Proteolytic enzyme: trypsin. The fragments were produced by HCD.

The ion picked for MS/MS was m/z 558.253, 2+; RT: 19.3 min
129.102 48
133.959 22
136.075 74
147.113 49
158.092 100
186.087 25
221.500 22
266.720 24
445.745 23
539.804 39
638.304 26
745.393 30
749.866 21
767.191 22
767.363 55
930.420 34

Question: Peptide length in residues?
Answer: 9 amino acid residues.

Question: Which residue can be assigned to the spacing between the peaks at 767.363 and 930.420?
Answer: The match is tyrosine (Y): gap 163.057, residue mass 163.063.

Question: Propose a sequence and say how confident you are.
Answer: {"NAYENDYVK": "firm, 99%"}

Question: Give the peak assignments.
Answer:
ion	m/z
a2	158.092
immonium Y	136.075
y6	767.363
y1	147.113
y1-18	129.102
y7	930.420
b2	186.087

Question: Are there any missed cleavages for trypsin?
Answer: None.

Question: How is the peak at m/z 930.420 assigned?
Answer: At m/z 930.420 the ion is y7, which denotes the last 7 residues (YENDYVK), charge 1+.

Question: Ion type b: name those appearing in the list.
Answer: b2.